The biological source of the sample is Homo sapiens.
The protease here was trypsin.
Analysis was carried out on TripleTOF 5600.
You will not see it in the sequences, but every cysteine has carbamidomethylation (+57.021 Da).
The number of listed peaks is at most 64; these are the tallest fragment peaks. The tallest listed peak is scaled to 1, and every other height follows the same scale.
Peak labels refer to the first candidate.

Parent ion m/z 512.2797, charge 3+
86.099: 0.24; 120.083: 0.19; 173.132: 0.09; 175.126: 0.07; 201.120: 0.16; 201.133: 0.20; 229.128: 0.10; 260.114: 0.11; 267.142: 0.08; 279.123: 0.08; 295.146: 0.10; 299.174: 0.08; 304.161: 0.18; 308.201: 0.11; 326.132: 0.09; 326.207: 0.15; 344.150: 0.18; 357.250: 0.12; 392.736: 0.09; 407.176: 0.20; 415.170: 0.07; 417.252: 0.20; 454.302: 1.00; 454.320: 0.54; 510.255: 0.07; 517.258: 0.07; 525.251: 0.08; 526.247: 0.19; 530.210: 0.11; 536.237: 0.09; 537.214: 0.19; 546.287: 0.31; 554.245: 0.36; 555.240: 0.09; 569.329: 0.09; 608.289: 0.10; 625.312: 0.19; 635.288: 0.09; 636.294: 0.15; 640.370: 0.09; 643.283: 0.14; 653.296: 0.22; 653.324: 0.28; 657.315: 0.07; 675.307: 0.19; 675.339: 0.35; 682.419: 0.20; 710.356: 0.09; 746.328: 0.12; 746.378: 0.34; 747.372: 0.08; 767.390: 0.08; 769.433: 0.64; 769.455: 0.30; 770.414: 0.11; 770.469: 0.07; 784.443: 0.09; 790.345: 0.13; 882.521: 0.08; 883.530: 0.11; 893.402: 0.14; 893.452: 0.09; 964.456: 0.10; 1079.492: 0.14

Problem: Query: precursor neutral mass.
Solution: Mass (neutral) 1533.817 Da, computed as (m/z − 1.00728) × 3.

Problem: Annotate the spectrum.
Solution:
86.099: L/I immonium
120.083: F immonium
357.250: y3
407.176: b3
454.302: y4
525.251: MFFV internal
526.247: a4
536.237: b4-H2O
537.214: b4-NH3
554.245: b4
569.329: y5
636.294: b5-NH3
653.324: b5
682.419: y6
769.455: y7
882.521: y8

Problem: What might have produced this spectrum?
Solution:
1) QMFFVISLDPPIK (99%)